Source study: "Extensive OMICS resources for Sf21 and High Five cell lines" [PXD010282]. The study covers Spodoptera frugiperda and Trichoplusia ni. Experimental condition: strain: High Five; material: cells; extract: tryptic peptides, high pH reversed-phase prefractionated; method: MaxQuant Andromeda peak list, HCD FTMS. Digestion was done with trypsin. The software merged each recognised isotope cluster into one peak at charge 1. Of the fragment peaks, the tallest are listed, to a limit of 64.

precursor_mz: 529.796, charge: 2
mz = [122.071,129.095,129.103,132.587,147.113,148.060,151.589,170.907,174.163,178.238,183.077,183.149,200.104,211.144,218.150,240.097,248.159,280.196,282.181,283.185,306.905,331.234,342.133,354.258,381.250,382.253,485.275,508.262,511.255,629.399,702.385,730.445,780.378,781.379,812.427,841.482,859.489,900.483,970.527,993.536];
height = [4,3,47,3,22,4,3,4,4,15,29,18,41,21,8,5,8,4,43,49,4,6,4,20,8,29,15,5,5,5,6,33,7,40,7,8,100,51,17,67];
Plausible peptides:
1. AQETANIIAK | 0.99
Modifications: none
Formula: C45H79N13O16
Explained intensity: 43%
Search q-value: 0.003
From protein: Serine/threonine-protein phosphatase PGAM5, mitochondrial (LOC113493482, A0A7E5VGB3)
Residues: 149-158
Residues whose order the peaks leave open: A1-Q2, A5-I7
Annotated peaks: 129.103 -> y1-H2O+; 147.113 -> y1+; 183.077 -> b2-NH3+; 200.104 -> b2+; 218.150 -> y2+; 331.234 -> y3+; 485.275 -> y9-H2O++; 629.399 -> y6+; 730.445 -> y7+; 841.482 -> y8-H2O+; 859.489 -> y8+; 970.527 -> y9-NH3+